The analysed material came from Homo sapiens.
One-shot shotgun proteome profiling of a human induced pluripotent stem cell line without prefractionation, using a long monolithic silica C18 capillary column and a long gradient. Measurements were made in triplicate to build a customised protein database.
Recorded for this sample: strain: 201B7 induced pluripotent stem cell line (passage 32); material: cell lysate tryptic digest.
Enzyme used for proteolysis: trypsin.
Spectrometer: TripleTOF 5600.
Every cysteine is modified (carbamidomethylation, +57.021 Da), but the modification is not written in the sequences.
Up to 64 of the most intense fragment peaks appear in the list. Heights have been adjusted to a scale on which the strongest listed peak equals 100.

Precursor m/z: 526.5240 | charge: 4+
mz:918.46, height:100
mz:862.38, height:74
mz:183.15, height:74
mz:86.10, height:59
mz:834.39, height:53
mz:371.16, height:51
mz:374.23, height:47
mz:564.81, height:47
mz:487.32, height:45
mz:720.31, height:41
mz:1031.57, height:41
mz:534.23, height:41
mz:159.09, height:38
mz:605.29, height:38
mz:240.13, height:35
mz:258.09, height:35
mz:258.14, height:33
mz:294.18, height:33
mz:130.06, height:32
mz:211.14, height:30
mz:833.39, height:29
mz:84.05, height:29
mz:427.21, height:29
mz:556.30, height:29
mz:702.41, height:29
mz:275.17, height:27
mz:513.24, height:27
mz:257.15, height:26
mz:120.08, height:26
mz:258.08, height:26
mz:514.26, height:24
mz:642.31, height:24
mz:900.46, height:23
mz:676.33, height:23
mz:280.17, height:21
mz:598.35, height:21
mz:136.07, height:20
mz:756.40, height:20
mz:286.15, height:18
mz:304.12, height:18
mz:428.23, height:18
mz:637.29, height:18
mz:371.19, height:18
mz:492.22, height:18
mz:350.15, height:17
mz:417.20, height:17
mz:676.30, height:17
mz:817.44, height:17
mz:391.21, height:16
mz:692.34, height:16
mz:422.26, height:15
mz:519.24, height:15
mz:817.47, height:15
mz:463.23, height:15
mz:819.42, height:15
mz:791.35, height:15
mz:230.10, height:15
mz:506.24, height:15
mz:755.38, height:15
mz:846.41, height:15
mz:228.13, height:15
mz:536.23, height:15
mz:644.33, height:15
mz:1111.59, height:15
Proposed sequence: AAPCIYWLPLTDSQIVQK - firm
Molecular formula: C97H151N23O27S; Calculated mass: 2102.0870 Da; Precursor mass error: -9.6 ppm; Intensity explained: 48%; Backbone bonds with an ion: 11 of 17; Protein: Apoptotic chromatin condensation inducer in the nucleus (ACIN1, Q9UKV3); Location: 1220-1237; Organism: Homo sapiens; Observed mass: 2102.067 Da
Interpreted peaks: 84.05: imm(Q-NH3) | 86.10: imm(L/I) | 136.07: imm(Y) | 159.09: imm(W) | 240.13: b3 | 258.14: y2-NH3 | 275.17: y2 | 374.23: y3 | 417.20: internal LTDS | 463.23: internal IYW | 487.32: y4 | 513.24: b5 | 534.23: internal PCIY | 556.30: y10-NH3(2+) | 564.81: y10(2+) | 598.35: y5-NH3 | 676.30: b6 | 702.41: y6 | 720.31: internal PCIYW | 817.44: y7 | 833.39: internal PCIYWL | 834.39: a7 | 862.38: b7 | 900.46: y8-H2O | 1031.57: y9 | 1111.59: y10-NH3